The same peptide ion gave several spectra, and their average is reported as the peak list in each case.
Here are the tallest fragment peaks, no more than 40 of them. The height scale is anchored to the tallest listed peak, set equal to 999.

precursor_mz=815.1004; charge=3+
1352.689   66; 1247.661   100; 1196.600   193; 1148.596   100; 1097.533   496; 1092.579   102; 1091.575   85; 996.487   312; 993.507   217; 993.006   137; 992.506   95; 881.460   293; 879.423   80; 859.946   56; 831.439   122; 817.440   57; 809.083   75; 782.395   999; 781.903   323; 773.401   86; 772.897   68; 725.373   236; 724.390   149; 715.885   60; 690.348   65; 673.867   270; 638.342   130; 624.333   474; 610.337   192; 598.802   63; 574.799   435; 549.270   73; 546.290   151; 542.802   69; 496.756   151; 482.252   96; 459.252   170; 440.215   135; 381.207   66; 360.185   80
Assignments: y3 at 381.207, y4 at 482.252, y6 at 638.342, y7 at 725.373, y8 at 782.395, y9 at 881.460, y10 at 996.487, y11 at 1097.533, y11^2 at 549.270, y12 at 1196.600, y12^2 at 598.802, y14 at 1352.689, y20^2 at 993.006, b3 at 360.185, b4 at 459.252, b8 at 879.423, b8^2 at 440.215, b9 at 992.506, b9^2 at 496.756, b10 at 1091.575, b10^2 at 546.290, b11 at 1148.596, b11^2 at 574.799, b12 at 1247.661, b12^2 at 624.333, b13^2 at 673.867, b14^2 at 724.390, b15^2 at 781.903, b16^2 at 831.439, b17^2 at 859.946, b15-H2O^2 at 772.897, prec-H2O^3 at 809.083, b15-H2O^2 M+1 at 773.401, y20^2 M+1 at 993.507, b10 M+1 at 1092.579
First choice: YPVVPGHEIVGVVTDVGSGVTSFK
How sure: 99%
Lower-ranked matches: none close
PTMs: none | Chemical formula: C112H175N27O34 | Calculated mass: 2442.2795 Da | Share of listed intensity explained: 94% | Bond coverage: 15 of 23 | Residues the ladder does not order: Y1-V3, P5-E8, G19-V20, S22-K24

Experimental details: The analysed material came from Zea mays. MS2 fragmentation method: CID.